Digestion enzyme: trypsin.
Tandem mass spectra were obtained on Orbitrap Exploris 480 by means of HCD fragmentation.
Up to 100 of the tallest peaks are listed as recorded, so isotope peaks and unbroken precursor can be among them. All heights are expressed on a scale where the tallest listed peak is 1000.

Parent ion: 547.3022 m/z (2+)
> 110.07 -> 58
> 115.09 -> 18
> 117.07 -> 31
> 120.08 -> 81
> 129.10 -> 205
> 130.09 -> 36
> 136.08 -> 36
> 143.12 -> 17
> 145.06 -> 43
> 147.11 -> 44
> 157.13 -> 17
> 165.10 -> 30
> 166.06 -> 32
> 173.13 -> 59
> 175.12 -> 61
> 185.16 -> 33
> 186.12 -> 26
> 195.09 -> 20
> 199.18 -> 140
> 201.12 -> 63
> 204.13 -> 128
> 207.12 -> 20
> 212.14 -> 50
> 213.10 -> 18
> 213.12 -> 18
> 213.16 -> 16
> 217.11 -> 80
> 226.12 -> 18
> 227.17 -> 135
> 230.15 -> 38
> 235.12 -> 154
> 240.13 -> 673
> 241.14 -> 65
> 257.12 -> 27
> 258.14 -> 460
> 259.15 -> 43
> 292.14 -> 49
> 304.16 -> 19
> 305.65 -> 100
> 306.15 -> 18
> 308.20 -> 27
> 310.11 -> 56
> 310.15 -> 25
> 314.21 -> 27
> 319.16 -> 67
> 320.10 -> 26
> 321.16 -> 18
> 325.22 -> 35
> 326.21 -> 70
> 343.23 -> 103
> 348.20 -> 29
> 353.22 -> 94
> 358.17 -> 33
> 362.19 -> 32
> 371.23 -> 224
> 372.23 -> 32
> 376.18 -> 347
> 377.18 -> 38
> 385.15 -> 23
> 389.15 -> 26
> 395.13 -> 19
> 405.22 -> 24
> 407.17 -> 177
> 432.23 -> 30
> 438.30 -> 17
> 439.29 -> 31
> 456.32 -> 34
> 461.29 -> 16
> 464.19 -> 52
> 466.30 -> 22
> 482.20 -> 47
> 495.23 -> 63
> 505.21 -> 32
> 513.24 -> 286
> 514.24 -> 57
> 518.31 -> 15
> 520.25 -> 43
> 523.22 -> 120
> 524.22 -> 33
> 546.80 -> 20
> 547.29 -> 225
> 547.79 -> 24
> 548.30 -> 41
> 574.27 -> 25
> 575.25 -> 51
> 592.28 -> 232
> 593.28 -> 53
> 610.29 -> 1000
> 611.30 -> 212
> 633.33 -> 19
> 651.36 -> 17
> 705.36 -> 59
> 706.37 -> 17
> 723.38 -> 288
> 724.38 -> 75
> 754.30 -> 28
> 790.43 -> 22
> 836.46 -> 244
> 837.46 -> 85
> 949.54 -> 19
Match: GSILLPHGN[Deamidated]GK - almost certain, 99%
PTMs: deamidation on N9 | Elemental formula: C48H80N14O15 | Theoretical neutral mass: 1092.5928 Da | Cleavages seen: 9 of 10 | Measured neutral mass: 1092.590 Da | Order not shown by the fragments: G1-S2
Fragment ions: 147.11 [y1]; 204.13 [y2]; 319.16 [y3]; 376.18 [y4]; 513.24 [y5]; 257.12 [y5 2+]; 610.29 [y6]; 305.65 [y6 2+]; 723.38 [y7]; 362.19 [y7 2+]; 836.46 [y8]; 949.54 [y9]; 145.06 [b2]; 258.14 [b3]; 371.23 [b4]; 129.10 [y1-H2O]; 130.09 [y1-NH3]; 186.12 [y2-H2O]; 358.17 [y4-H2O]; 240.13 [b3-H2O]; 353.22 [b4-H2O]; 466.30 [b5-H2O]; 117.07 [a2]; 230.15 [a3]; 343.23 [a4]; 173.13 [int SI-CO]; 195.09 [int HG]; 199.18 [int IL-CO]; 201.12 [int SI]; 207.12 [int PH-CO]; 227.17 [int IL]; 235.12 [int PH]; 292.14 [int PHG]; 310.11 [int HGN[Deamidated]]; 314.21 [int SIL]; 348.20 [int LPH]; 405.22 [int LPHG]; 407.17 [int PHGN[Deamidated]]; 461.29 [int LLPH]; 464.19 [int PHGN[Deamidated]G]; 110.07 [Imm-H]; 241.14 [b3-H2O isotope]; 259.15 [b3 isotope]; 306.15 [y6 2+ isotope]; 372.23 [b4 isotope]; 377.18 [y4 isotope]; 514.24 [y5 isotope]; 611.30 [y6 isotope]; 724.38 [y7 isotope]; 837.46 [y8 isotope]